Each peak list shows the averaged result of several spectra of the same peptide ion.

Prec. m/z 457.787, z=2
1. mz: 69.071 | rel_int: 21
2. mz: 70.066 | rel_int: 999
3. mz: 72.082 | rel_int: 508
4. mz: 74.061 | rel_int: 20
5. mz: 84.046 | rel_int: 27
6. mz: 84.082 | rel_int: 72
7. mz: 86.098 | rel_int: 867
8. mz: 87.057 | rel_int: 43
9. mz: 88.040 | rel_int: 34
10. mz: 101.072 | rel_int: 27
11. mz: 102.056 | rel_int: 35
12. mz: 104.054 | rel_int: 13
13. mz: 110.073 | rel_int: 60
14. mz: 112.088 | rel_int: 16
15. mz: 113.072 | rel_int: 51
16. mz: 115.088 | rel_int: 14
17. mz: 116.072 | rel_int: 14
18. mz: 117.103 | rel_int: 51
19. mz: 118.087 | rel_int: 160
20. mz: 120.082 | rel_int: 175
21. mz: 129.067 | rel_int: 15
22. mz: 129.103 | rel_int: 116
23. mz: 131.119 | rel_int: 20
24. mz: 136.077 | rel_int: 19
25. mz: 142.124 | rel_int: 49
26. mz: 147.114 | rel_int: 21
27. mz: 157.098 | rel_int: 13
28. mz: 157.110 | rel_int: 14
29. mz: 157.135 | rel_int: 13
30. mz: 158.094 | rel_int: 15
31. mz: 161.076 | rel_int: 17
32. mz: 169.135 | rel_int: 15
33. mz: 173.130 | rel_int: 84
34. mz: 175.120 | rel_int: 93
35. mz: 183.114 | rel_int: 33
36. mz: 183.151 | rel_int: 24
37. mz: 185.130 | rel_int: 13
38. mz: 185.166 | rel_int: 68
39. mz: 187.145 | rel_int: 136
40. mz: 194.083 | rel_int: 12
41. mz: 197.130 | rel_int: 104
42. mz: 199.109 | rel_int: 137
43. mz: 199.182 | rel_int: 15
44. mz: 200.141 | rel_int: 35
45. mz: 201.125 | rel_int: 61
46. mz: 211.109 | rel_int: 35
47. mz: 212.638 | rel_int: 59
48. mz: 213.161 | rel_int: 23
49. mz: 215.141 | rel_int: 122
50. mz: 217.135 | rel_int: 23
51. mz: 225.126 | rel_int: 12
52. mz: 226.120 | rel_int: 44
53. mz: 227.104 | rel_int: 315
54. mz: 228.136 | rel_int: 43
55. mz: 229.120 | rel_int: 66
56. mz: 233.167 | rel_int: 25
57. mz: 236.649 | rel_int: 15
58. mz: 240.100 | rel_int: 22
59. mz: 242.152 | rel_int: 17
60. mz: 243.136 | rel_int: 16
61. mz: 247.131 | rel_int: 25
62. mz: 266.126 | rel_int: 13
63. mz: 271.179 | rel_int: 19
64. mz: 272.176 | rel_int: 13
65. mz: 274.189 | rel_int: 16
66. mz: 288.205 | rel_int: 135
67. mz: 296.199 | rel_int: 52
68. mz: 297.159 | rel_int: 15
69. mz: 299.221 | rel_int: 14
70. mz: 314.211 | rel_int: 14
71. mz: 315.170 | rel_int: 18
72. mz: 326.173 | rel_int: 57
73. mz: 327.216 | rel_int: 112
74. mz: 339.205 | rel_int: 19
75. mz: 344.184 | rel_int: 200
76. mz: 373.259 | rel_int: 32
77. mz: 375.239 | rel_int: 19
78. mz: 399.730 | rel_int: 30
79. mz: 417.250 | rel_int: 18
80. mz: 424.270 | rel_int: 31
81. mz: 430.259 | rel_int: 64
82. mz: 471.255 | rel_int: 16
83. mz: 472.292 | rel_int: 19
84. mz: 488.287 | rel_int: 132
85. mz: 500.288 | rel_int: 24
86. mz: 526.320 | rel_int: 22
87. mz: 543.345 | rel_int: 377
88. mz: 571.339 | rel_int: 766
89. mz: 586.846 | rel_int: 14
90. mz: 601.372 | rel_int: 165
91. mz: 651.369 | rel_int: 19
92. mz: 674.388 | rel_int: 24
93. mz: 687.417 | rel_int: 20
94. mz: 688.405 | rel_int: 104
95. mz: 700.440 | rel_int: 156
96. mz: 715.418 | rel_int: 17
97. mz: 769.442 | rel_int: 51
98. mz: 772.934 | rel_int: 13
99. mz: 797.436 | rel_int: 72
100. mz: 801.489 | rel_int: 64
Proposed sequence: ITVIAEIR (0.65); else LTVIAEIR (0.30)
Peaks accounted for (best match): 72.082 is imm. V | 74.061 is imm. T | 84.046 is imm. E-H2O | 86.098 is imm. L/I | 102.056 is imm. E | 112.088 is imm. R-NH3 | 157.110 is y1-H2O | 158.094 is y1-NH3 | 175.120 is y1 | 187.145 is a2 | 197.130 is b2-H2O | 215.141 is b2 | 271.179 is y2-NH3 | 288.205 is y2 | 296.199 is b3-H2O | 314.211 is b3 | 417.250 is y3 | 471.255 is y4-NH3 | 488.287 is y4 | 601.372 is y5 | 700.440 is y6 | 801.489 is y7

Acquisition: The material is from Escherichia coli. Fragmentation | HCD.